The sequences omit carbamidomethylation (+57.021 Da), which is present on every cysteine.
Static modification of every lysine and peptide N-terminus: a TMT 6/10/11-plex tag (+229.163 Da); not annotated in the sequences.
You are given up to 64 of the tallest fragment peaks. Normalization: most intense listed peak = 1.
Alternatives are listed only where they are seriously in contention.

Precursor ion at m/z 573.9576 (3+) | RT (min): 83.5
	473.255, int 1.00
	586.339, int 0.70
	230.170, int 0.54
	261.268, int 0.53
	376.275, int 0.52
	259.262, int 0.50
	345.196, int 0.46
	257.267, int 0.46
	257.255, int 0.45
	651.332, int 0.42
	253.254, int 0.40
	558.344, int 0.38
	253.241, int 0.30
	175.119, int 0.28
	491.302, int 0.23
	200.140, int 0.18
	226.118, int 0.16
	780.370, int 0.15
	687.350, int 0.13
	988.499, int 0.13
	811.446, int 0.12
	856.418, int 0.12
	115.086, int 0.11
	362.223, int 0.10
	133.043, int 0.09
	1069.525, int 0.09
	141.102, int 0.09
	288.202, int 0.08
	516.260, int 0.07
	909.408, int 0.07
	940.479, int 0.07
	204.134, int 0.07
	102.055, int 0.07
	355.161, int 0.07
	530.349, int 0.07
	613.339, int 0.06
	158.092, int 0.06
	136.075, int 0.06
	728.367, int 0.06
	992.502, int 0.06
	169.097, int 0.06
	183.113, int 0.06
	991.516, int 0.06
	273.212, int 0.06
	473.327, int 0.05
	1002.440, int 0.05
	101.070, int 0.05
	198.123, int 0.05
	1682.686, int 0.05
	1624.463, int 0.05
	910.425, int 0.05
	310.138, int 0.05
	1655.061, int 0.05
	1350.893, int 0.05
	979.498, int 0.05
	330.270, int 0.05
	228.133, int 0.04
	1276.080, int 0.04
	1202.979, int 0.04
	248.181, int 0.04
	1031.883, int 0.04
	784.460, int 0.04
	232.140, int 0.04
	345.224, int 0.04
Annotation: 473.26 b2, 586.34 b3, 230.17 tag ion, 376.28 y1, 345.20 b1, 651.33 y3, 558.34 a3, 491.30 y2, 780.37 y4, 811.45 b5, 133.04 imm C(cam), 1069.53 b7, 909.41 y5, 940.48 b6, 102.06 imm E, 355.16 int PQE, 101.07 imm Q
Top hit: DQLPQEECDK [almost certain, 99%]
PTMs: only the fixed ones
Precursor mass error: -2.4 ppm
Backbone bonds with an ion: 8 of 9
Measured neutral mass: 1718.851 Da

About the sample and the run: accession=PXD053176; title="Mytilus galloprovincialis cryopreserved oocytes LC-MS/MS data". Sample species: Mytilus galloprovincialis. Protease: trypsin. Instrument used: LTQ Orbitrap Elite.